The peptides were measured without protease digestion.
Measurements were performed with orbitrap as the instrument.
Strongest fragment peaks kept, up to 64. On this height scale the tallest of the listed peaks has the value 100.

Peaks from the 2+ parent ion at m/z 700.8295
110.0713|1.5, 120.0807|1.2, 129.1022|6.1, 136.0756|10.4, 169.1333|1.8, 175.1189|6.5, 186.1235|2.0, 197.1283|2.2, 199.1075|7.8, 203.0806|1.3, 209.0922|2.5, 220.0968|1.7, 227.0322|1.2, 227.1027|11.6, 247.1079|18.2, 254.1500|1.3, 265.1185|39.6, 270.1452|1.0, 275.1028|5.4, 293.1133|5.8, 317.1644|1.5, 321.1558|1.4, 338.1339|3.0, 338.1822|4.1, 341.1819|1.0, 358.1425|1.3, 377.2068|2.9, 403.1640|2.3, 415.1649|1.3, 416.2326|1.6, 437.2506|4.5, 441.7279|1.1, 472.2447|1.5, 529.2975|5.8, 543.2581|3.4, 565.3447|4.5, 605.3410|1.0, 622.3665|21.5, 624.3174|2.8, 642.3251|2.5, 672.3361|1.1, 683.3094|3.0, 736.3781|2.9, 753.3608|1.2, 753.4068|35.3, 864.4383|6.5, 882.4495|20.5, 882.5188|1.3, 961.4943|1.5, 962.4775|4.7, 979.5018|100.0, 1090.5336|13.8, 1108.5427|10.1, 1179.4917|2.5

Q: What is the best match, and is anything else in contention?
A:
#1 EYEPEMGKVYR (confident)

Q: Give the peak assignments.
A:
979.5018: y(8)
265.1185: a(2)
753.4068: y(6)
622.3665: y(5)
882.4495: y(7)
1090.5336: y(9)-H2O
227.1027: int(EP)
136.0756: Imm-Y
1108.5427: y(9)
199.1075: int(EP-CO)
175.1189: y(1)
864.4383: y(7)-H2O
293.1133: b(2)
275.1028: b(2)-H2O
962.4775: y(8)-NH3
437.2506: y(3)
565.3447: y(4)
338.1822: y(2)
543.2581: int(PEMGK)
377.2068: y(6)^2+
736.3781: y(6)-NH3
642.3251: int(PEMGKV)
209.0922: int(EP-H2O)
186.1235: int(GK)
416.2326: int(MGKV)
317.1644: int(MGK)
961.4943: y(8)-H2O
321.1558: y(2)-NH3
358.1425: int(PEM)
415.1649: int(PEMG)
441.7279: y(7)^2+
605.3410: y(5)-NH3

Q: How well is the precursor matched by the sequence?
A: theoretical_mz=700.8294; error=+0.2 ppm.

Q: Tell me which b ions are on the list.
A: b2.